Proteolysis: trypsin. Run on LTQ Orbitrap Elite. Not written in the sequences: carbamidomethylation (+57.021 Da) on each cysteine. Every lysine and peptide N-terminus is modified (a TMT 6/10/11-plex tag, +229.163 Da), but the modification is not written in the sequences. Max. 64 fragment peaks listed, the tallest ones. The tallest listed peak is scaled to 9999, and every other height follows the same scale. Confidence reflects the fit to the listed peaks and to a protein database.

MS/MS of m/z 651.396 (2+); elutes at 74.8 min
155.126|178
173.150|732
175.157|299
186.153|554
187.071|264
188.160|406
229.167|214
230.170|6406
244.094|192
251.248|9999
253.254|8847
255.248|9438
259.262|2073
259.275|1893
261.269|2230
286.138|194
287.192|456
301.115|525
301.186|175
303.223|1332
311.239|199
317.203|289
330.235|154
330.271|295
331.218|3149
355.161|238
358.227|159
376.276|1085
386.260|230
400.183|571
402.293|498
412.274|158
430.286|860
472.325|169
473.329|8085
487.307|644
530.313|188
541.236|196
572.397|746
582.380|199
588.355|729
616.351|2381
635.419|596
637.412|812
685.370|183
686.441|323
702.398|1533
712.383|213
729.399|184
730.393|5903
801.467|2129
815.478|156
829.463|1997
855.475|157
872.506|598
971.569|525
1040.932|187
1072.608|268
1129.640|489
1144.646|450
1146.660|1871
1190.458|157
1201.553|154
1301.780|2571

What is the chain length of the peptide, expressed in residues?
A total of 8 residues.

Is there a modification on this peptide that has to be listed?
No reportable modification.

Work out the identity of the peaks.
376.276 [y1 +K], 473.329 [y2 +P], 572.397 [y3 +V], 686.441 [y4 +N], 815.478 [y5 +E], 872.506 [y6 +G], 971.569 [y7 +V], 331.218 [b1 +T], 430.286 [b2 +V], 487.307 [b3 +G], 616.351 [b4 +E], 730.393 [b5 +N], 829.463 [b6 +V], 855.475 [y6-NH3], 412.274 [b2-H2O], 712.383 [b5-H2O], 303.223 [a1], 402.293 [a2], 588.355 [a4], 702.398 [a5], 801.467 [a6], 1301.780 [prec], 286.138 [internal-VGE], 301.115 [internal-GEN], 400.183 [internal-VGEN], 230.170 [whole tag]

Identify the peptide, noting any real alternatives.
TVGENVPK
Match confidence: 99%
Other candidates: nothing close

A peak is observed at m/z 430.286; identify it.
For m/z 430.286, the assignment is b2: the first 2 residues (TV), charge 1+.

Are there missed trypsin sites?
It has none.